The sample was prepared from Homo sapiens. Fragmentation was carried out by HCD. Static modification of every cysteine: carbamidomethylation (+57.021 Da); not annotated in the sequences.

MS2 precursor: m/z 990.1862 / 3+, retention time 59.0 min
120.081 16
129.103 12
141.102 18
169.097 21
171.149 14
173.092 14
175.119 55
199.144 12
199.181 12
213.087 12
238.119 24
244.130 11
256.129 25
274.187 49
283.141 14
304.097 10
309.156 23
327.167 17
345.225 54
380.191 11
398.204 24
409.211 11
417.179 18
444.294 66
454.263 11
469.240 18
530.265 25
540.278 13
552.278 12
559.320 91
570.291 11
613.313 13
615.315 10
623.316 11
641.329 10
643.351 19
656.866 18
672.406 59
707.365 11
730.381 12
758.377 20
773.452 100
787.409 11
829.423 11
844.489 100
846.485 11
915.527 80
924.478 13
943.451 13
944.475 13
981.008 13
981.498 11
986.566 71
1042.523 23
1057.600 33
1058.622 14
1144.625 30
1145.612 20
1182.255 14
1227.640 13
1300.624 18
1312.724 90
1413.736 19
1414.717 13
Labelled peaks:
y1 175.119
y2 274.187
y3 345.225
y4 444.294
y5 559.320
y6 672.406
y7 773.452
y8 844.489
y9 915.527
y10 986.566
y11 1057.600
y12 1144.625
y14 1312.724
y14 2+ 656.866
b5 530.265
b6 643.351
b7 758.377
b9 943.451
b10 1042.523
b13 1300.624
a2 199.181
a7 730.381
int PA-CO 141.102
int PA 169.097
int AT 173.092
int PAS-H2O 238.119
int AAT 244.130
int PAS 256.129
int DGM 304.097
int PASA 327.167
int PASAA 398.204
int LDGM 417.179
int PASAAA 469.240
First choice: LLDGMLDGQVNSGIAATPASAAAATLDVAVR
Probability correct: 0.99
Calculated monoisotopic mass: 2967.5335 Da
Error: +1.1 ppm
Share of listed intensity explained: 75%
Backbone bonds with an ion: 19 of 30
Organism: Homo sapiens
Stretches of unproven order: L1-M5, G8-Q9, N11-G13, I14-T17, P18-A19